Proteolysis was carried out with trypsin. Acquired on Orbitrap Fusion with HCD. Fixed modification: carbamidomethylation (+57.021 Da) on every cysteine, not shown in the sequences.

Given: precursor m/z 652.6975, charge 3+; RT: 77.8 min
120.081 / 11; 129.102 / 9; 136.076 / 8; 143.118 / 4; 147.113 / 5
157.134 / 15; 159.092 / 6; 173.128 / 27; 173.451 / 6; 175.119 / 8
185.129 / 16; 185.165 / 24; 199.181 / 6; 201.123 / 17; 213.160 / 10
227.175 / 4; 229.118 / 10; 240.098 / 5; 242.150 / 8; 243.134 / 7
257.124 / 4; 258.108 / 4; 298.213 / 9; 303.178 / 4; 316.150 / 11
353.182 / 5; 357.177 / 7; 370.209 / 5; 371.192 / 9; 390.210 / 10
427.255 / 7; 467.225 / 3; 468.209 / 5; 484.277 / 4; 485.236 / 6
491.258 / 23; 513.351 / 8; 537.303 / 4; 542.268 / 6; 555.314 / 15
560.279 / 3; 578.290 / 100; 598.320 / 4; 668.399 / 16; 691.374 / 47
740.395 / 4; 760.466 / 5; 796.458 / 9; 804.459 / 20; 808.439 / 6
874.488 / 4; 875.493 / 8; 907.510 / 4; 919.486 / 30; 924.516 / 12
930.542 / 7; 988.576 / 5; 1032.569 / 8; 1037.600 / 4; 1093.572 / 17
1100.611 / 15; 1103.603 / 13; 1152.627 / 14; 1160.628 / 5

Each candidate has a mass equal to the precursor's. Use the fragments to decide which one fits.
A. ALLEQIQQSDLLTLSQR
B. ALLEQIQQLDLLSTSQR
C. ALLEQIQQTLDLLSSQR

Candidate B. Matched b and y ions per candidate: 12 for A, 19 for B and 12 for C.

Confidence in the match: 99%
Annotated peaks: 578.290 [y5], 691.374 [y6], 919.486 [y8], 173.128 [LS-CO internal], 491.258 [y4], 804.459 [y7], 201.123 [LS internal], 185.129 [b2], 668.399 [b6], 157.134 [a2], 555.314 [b5], 1152.627 [b10], 924.516 [b8], 390.210 [y3], 229.118 [LD internal], 371.192 [LEQ internal], 298.213 [b3], 796.458 [b7], 175.119 [y1], 1032.569 [y9], 242.150 [QI internal], 427.255 [b4], 357.177 [QLD internal], 243.134 [LE internal], 199.181 [LL-CO internal], 485.236 [QQLD internal], 370.209 [QIQ internal], 353.182 [LEQ-H2O internal], 240.098 [EQ-H2O internal], 1160.628 [y10], 258.108 [EQ internal], 1037.600 [b9], 257.124 [QQ internal], 537.303 [b5-H2O], 227.175 [LL internal], 484.277 [LLEQ internal], 303.178 [y2], 560.279 [y5-H2O]